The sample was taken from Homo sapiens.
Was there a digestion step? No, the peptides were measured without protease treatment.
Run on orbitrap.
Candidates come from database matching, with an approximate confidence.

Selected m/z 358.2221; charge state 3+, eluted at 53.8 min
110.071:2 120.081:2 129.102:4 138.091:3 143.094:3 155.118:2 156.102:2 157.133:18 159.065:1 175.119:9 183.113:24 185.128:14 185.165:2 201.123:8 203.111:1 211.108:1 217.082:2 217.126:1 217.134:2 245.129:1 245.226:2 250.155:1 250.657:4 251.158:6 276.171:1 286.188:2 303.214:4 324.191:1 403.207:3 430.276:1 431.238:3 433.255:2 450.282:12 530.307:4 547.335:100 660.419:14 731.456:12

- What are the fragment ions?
  m/z 175.12: y1
m/z 303.21: y2
m/z 450.28: y3
m/z 547.34: y4
m/z 660.42: y5
m/z 731.46: y6
m/z 286.19: y2-NH3
m/z 433.26: y3-NH3
m/z 217.13: y3-NH3²⁺
m/z 530.31: y4-NH3
m/z 211.11: b2-H2O
m/z 324.19: b3-H2O
m/z 201.12: a2
m/z 157.13: internal LA-CO
m/z 185.13: internal LA
m/z 245.13: internal PF
m/z 276.17: internal FK
m/z 120.08: immonium F

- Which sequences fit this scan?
    EVLALPFKR (almost certain)